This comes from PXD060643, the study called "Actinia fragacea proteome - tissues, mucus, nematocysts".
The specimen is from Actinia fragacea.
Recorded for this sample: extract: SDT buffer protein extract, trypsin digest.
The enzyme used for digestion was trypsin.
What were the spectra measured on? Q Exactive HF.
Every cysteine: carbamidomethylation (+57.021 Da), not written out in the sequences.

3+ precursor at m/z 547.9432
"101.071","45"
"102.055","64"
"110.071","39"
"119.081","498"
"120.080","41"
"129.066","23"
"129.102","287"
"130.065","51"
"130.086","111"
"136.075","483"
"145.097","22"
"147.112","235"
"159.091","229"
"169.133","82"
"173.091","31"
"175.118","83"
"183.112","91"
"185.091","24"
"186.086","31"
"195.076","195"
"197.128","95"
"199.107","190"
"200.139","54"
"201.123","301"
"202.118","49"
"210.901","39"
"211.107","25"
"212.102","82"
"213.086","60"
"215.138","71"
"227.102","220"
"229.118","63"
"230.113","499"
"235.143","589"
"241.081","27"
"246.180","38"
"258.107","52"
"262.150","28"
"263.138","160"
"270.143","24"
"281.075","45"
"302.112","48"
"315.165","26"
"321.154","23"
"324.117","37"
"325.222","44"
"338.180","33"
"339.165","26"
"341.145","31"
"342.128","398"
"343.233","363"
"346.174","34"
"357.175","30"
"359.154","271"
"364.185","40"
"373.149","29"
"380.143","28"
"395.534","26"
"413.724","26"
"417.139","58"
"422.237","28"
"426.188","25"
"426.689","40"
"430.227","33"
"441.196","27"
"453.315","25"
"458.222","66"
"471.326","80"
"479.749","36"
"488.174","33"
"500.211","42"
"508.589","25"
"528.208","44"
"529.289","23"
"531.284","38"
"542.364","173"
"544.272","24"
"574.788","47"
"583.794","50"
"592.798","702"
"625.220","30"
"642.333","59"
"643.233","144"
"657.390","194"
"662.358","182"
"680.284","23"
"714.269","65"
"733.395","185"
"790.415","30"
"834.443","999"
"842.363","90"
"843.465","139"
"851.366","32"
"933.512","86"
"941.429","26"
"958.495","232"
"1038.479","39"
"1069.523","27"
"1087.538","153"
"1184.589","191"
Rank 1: TQEVPEDWDAKPVK
ID confidence: almost certain
Not ruled out: none
Molecular formula: C73H112N18O25; Mass error: +1.9 ppm; Matched intensity: 48%; Backbone bonds with an ion: 12 of 13; Source protein: Protein disulfide-isomerase (LOC116295368, A0A6P8I2E5); Precursor neutral mass: 1640.808 Da; Termini: one end was not made by the enzyme
Fragment ions:
101.071  imm Q
102.055  imm E
129.102  y1-H2O+
130.086  y1-NH3+
147.112  y1+
159.091  imm W
202.118  a2+
212.102  b2-H2O+
213.086  b2-NH3+
230.113  b2+
246.180  y2+
315.165  internal-DAK
325.222  y3-H2O+
339.165  internal-QEV-H2O
341.145  b3-H2O+
342.128  b3-NH3+
343.233  y3+
357.175  internal-QEV
359.154  b3+
373.149  internal-WDA
413.724  y7-NH3++
417.139  internal-DWD
422.237  y7++
430.227  a4+
441.196  b4-NH3+
453.315  y4-H2O+
458.222  b4+
471.326  y4+
479.749  y8++
488.174  internal-DWDA
528.208  internal-PEDW
542.364  y5+
544.272  y9++
583.794  y10-H2O++
592.798  y10++
642.333  y11++
643.233  internal-PEDWD
657.390  y6+
714.269  internal-PEDWDA
843.465  y7+
958.495  y8+
1069.523  y9-H2O+
1087.538  y9+
1184.589  y10+